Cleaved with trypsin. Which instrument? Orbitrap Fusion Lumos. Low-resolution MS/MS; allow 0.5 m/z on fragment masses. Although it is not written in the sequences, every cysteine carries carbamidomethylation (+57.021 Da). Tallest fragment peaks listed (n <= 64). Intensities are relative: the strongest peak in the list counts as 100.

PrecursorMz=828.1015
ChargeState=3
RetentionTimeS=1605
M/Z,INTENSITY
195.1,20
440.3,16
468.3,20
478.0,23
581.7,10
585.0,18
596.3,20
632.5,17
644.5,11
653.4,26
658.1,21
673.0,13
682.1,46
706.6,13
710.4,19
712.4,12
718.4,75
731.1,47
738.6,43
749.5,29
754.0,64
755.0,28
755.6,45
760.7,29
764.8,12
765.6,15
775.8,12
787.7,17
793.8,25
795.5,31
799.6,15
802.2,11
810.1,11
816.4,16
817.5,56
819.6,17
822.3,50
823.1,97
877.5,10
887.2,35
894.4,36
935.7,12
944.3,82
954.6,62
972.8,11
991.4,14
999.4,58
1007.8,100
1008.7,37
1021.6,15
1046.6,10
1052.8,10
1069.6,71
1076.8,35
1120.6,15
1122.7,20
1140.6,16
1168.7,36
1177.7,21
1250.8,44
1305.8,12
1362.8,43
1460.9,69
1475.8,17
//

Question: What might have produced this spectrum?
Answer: SDQHQNLAIIGHVDHGKSTLVGR
Chance of being right: 99%
Could also be: none close

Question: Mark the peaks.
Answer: 440.3 -> a4, 468.3 -> b4, 478.0 -> y9^2, 585.0 -> y11^2, 596.3 -> b5, 632.5 -> y6, 644.5 -> y12-H2O^2, 653.4 -> y12^2, 658.1 -> b12^2, 682.1 -> y13^2, 710.4 -> b6, 718.4 -> y20^3 or b20^3, 738.6 -> y14^2, 817.5 -> y8, 822.3 -> precursor-H2O^3, 877.5 -> b8-NH3, 887.2 -> y17^2, 894.4 -> b8, 944.3 -> y18^2, 954.6 -> y9, 1069.6 -> y10, 1076.8 -> y20^2 or b20^2, 1120.6 -> b10, 1140.6 -> y21^2, 1168.7 -> y11, 1177.7 -> b11, 1305.8 -> y12, 1362.8 -> y13, 1475.8 -> y14

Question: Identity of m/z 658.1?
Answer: The peak at m/z 658.1 is the ion b12^2, which here means the first 12 residues (SDQHQNLAIIGH), charge 2+.

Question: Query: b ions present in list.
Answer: b4, b5, b6, b8, b10, b11 and b12.